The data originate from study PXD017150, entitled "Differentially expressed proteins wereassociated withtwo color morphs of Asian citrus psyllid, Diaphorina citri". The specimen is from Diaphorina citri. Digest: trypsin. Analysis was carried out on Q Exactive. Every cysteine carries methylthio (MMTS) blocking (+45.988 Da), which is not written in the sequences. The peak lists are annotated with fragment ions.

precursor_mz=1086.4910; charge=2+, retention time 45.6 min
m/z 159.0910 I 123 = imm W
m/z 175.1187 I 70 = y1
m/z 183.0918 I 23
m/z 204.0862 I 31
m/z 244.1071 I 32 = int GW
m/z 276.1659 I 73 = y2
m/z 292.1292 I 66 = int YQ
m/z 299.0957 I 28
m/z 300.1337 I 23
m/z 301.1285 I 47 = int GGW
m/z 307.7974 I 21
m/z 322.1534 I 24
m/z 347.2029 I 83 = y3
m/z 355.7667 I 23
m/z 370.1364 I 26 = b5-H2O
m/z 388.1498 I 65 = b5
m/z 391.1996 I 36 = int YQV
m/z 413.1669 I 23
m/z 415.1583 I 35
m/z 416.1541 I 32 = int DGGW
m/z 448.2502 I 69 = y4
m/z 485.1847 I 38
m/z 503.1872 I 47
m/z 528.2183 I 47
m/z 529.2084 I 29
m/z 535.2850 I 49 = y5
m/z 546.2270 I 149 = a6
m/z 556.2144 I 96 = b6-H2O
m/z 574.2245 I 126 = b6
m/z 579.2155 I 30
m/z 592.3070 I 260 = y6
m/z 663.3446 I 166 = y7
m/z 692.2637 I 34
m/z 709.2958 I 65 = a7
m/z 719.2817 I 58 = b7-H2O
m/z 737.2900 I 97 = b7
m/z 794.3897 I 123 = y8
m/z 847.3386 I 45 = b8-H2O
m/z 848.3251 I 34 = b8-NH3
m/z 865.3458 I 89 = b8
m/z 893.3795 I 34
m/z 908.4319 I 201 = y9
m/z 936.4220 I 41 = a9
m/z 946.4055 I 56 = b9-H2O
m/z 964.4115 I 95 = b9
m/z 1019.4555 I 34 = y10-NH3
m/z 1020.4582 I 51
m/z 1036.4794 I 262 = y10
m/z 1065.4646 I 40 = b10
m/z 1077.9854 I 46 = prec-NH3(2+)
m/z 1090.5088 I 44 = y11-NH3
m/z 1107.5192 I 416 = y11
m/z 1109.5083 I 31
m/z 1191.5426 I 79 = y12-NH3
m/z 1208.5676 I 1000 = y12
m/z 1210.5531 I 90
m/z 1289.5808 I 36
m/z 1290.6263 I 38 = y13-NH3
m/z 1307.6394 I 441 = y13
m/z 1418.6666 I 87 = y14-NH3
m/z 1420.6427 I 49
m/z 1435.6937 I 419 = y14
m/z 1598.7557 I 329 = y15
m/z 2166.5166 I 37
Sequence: ASDGGWYQVTAQNMAGSTATR
P(correct): 0.99
Theoretical neutral mass: 2170.9702 Da; Error: -1.3 ppm; Bonds covered: 16 of 20; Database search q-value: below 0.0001; Order not fixed by the main ion series: A1-G5